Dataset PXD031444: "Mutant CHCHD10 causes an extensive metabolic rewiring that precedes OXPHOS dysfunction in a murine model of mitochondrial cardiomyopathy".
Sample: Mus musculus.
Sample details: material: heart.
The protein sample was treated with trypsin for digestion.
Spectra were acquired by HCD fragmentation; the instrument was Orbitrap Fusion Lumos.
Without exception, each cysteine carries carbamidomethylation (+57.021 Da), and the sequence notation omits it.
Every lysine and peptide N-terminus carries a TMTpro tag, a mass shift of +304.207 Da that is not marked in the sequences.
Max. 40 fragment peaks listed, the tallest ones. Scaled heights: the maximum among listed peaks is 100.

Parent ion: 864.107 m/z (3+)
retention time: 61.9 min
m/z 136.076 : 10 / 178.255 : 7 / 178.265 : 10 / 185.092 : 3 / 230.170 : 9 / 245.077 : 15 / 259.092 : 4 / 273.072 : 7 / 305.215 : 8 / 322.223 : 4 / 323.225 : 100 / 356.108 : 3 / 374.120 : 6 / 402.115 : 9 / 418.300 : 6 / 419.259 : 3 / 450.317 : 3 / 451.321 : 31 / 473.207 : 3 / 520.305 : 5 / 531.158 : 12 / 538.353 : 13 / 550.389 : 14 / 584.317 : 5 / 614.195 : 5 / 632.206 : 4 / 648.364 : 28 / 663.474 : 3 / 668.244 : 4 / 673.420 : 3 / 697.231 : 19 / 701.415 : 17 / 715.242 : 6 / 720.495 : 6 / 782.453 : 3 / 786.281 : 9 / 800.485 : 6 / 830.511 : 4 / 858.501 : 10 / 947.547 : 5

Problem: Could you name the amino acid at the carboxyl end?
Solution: K, lysine.

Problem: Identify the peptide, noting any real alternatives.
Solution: NTQPIM[Oxidation]DTDGSYFVYSK
Assignment confidence: 99%

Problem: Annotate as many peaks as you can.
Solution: y1+ = 451.321 | y2+ = 538.353 | y3+ = 701.415 | y4+ = 800.485 | y5+ = 947.547 | b1+ = 419.259 | b2+ = 520.305 | b3+ = 648.364 | b5+ = 858.501 | a5+ = 830.511 | internal-PIM[Oxidation]D = 473.207 | immonium Y = 136.076 | cleaved tag = 305.215

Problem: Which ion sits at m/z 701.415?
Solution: m/z: 701.415 | Ion: y3+ | Description: the last 3 residues (YSK), charge 1+

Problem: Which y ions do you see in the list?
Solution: y1, y2, y3, y4 and y5.

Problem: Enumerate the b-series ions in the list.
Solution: b1, b2, b3 and b5.

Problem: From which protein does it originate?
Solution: Anti-H5N1 hemagglutinin monoclonal anitbody H5M9 heavy chain (U5LP42), residues 409 to 425 (other genes whose proteins hold it: 3).